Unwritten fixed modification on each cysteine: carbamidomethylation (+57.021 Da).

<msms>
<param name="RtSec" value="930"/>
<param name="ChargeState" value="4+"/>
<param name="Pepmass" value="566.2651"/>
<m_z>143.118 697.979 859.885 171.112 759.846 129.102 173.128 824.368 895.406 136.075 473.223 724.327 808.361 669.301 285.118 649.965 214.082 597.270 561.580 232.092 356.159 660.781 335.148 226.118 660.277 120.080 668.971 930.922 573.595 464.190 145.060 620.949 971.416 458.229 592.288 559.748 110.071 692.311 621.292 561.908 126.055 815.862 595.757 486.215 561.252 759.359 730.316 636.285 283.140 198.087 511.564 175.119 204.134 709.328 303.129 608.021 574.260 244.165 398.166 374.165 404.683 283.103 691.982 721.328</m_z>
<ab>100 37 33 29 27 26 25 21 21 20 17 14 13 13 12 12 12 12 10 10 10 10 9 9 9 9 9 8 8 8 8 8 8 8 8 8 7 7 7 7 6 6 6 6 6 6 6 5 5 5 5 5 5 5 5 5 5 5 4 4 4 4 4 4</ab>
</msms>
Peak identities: {"y1": 175.119, "y7": 759.359, "y8^2+": 458.229, "y10^2+": 595.757, "y11^2+": 660.277, "y12^2+": 724.327, "y13^2+": 759.846, "y14^2+": 824.368, "y15^2+": 859.885, "y15^3+": 573.595, "y16^2+": 895.406, "y16^3+": 597.270, "y17^2+": 930.922, "y17^3+": 620.949, "y18^3+": 649.965, "y19^3+": 668.971, "y20^3+": 697.979, "b2": 171.112, "y14-17^2+": 815.862, "a2": 143.118, "SG internal": 145.060, "SGS-18 internal": 214.082, "SGS internal": 232.092, "SGSA internal": 303.129, "y11^2+ isotope": 660.781, "y19^3+ isotope": 669.301}
Best candidate: AVSGSAAAEAKECDRPCVNGGR
Conf.: almost certain
Modified residues: only the fixed ones | Molecular formula: C88H148N32O34S2 | Theoretical neutral mass: 2261.0277 Da | Precursor mass error: +1.6 ppm | Explained intensity: 58% | Protein: Attractin (ATRN, O75882) | Observed mass: 2261.031 Da | Residues whose order the peaks leave open: A1-V2, C13-D14, P16-G21

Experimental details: In terms of species, the sample is from Homo sapiens. Experimental condition: material: urine; clinical group: healthy; extract: protein fraction (ultrafiltration retentate, digested); fraction: fraction 7-9; method: LC-MS/MS, Q Exactive. Ion dissociation was performed by HCD.